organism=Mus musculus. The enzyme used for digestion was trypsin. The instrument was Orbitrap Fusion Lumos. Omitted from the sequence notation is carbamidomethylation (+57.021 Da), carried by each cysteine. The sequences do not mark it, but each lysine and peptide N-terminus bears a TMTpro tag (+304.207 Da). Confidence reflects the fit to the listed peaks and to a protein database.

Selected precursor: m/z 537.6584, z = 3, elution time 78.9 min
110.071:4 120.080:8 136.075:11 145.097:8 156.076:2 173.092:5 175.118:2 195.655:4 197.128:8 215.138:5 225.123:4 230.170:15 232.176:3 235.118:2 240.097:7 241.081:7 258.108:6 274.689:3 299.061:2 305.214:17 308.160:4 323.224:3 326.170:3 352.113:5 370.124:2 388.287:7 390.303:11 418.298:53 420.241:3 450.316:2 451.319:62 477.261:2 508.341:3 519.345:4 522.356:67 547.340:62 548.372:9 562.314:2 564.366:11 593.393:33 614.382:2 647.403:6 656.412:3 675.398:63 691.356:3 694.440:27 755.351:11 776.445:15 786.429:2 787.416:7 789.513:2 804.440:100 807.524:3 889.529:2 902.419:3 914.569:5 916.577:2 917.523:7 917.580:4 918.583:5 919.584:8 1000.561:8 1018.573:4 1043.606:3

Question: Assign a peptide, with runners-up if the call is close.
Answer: IEQELTAAK (99%)

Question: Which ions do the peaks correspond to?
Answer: 451.319 = y1; 522.356 = y2; 593.393 = y3; 694.440 = y4; 807.524 = y5; 418.298 = b1; 547.340 = b2; 675.398 = b3; 804.440 = b4; 917.523 = b5; 1018.573 = b6; 789.513 = y5-H2O; 786.429 = b4-H2O; 787.416 = b4-NH3; 1000.561 = b6-H2O; 390.303 = a1; 519.345 = a2; 647.403 = a3; 776.445 = a4; 889.529 = a5; 145.097 = int TA-CO; 173.092 = int TA; 197.128 = int LT-H2O; 215.138 = int LT; 240.097 = int EQ-H2O; 258.108 = int EQ; 305.214 = tag ion

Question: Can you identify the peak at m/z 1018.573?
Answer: At m/z 1018.573 the ion is b6, which denotes the first 6 residues (IEQELT), charge 1+.

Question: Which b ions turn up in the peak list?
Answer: b1, b2, b3, b4, b5 and b6.

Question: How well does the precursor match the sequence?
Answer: From the calculated m/z, 537.6585, an error of -0.2 ppm follows.

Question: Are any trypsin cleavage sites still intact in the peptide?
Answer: Zero missed sites.